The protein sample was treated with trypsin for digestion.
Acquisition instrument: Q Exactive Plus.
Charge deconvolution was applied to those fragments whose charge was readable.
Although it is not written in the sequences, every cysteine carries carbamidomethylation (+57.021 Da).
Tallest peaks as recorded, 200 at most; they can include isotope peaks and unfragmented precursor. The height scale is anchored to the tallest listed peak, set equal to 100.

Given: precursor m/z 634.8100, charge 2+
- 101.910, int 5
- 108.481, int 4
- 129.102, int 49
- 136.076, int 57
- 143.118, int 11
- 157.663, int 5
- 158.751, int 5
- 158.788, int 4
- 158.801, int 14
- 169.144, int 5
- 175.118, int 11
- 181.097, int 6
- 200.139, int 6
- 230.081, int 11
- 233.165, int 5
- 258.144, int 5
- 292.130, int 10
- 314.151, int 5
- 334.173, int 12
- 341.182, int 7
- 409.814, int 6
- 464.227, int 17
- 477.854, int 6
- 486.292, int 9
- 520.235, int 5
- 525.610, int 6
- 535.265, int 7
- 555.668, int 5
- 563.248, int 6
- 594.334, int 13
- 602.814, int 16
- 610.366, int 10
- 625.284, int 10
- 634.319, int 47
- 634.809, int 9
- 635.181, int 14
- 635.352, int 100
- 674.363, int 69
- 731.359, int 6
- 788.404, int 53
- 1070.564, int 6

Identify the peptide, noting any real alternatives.
VAYM(+15.99)NPIAM(+15.99)AR
P(correct): 99%

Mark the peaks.
175.118 -> y1; 464.227 -> y4; 674.363 -> y6; 788.404 -> y7; 334.173 -> b3; 610.366 -> y6-CH4SO; 143.118 -> a2; 634.809 -> precursor++; 136.076 -> imm Y